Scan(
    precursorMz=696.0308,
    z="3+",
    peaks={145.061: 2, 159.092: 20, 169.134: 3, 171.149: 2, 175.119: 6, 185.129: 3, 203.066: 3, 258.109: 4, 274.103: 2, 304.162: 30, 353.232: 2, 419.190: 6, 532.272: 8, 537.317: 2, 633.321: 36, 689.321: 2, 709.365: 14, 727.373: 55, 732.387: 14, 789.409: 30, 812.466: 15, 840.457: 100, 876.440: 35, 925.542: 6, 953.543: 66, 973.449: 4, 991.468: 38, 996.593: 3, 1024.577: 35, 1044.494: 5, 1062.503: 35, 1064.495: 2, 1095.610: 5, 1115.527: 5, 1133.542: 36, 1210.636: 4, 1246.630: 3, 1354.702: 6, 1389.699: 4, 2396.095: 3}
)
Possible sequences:
* RPVTTD(+57.02)LLAADSGVTLDER	medium
Fragment assignments: {"840.457": "b_7", "953.543": "b_8", "727.373": "b_6", "991.468": "y_9", "1133.542": "y_11", "633.321": "y_5", "1024.577": "b_9", "876.440": "y_8", "1062.503": "y_10", "789.409": "y_7", "304.162": "y_2", "812.466": "a_7", "732.387": "y_6", "709.365": "b_6-H2O", "532.272": "y_4", "175.119": "y_1", "925.542": "a_8", "419.190": "y_3", "1354.702": "b_13", "1115.527": "y_11-H2O", "1095.610": "b_10", "1044.494": "y_10-H2O", "258.109": "internal-AAD", "973.449": "y_9-H2O", "1210.636": "b_11", "203.066": "internal-DS", "185.129": "internal-LA", "1246.630": "y_12", "537.317": "b_5-H2O", "274.103": "internal-TD(+57.02)", "353.232": "b_3", "145.061": "internal-SG"}

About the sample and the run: The sample derives from Pseudomonas aeruginosa BWHPSA046. Experimental condition: strain: PAO1; material: total cell lysate; extract: streptavidin enrichment of desthiobiotin-clicked proteins. Cleaved with trypsin. The instrument in this experiment was Q Exactive Plus. Charge deconvolution was applied to those fragments whose charge was readable.